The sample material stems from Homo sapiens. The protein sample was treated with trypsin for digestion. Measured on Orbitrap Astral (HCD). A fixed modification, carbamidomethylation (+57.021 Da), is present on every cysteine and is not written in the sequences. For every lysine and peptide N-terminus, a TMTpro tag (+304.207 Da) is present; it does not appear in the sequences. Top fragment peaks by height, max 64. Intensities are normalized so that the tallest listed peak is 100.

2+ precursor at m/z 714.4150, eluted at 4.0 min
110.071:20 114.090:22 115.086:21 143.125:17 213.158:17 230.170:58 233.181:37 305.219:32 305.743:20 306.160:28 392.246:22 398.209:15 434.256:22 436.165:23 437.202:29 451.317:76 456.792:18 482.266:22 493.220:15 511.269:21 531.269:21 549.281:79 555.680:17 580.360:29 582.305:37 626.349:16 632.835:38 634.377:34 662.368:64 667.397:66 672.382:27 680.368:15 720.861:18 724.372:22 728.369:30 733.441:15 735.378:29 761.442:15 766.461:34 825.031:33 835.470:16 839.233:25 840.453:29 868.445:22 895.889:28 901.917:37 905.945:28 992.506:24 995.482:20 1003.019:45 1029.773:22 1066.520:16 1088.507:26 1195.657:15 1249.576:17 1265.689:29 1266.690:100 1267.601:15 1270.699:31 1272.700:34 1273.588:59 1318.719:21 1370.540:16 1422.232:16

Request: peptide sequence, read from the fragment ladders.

The precursor is at m/z 714.4150, its charge is 2+, and its neutral mass is 1426.815 Da.

The y ions, taken from the C-terminus, build up from water plus a proton (19.018):
y1 451.317: +432.299 = K(+304.21)
y2 580.360: +129.043 = E
y3 667.397: +87.037 = S
y4 766.461: +99.064 = V
Subtracting the last y ion from MH+: 661.36 = an unassigned stretch

The b ladder begins at 1.007 (a proton) and is read from the N-terminus:
b1 434.256: +433.249 = E with the terminal +304.21
b2 549.281: +115.025 = D
b3 662.368: +113.087 = L/I
b4 761.442: +99.074 = V
Whole peptide (MH+, less water) minus the last b ion: 648.37 = an unassigned stretch

Peptide: EDLVSEK | calculated mass: 1426.816 Da. Telling L from I takes more than these masses.

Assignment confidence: near certain, 99%
Fragment matches: 549.28 (b2); 451.32 (y1); 667.40 (y3); 662.37 (b3); 634.38 (a3); 766.46 (y4); 580.36 (y2); 434.26 (b1); 531.27 (b2-H2O); 733.44 (a4); 761.44 (b4)